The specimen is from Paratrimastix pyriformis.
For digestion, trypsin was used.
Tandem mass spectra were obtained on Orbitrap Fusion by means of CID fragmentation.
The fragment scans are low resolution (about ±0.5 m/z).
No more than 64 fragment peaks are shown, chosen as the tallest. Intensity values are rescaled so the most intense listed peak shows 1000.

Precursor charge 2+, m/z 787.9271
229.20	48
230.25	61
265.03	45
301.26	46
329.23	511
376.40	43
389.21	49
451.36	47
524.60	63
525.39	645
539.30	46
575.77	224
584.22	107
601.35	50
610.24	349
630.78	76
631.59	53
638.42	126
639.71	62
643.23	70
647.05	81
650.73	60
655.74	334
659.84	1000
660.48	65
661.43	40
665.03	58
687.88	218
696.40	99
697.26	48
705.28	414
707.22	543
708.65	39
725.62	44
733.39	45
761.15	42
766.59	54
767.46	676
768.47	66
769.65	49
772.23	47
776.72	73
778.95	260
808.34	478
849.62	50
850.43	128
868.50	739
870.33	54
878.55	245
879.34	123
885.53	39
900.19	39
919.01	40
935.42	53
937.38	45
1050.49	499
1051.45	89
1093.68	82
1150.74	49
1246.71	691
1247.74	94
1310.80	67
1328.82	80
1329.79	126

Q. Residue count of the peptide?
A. The peptide is 12 residues long.

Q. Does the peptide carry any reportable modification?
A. Yes, the peptide carries a TMT 6/10/11-plex tag on the N-terminus and carbamidomethylation on C10.

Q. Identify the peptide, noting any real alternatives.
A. [+229.1629]-VPVLETPQGC[+57.0215]VF, 99%

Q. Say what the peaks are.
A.
868.50	b6
1246.71	y11
767.46	b5
525.39	b3
707.22	y6
329.23	b1
1050.49	y9
808.34	y7
610.24	y5
778.95	precursor-H2O++
850.43	b6-H2O
638.42	b4
1247.74	y11 13C
1051.45	y9 13C
1093.68	b8
1310.80	b10
768.47	b5 13C
1150.74	b9
301.26	a1
265.03	y2
937.38	y8

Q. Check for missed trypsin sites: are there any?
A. There are none.

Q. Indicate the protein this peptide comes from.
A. DNA helicase (PAPYR_5678, A0ABQ8ULA4), residues 953 to 964.

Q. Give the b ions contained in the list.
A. b1, b3, b4, b5, b6, b8, b9 and b10.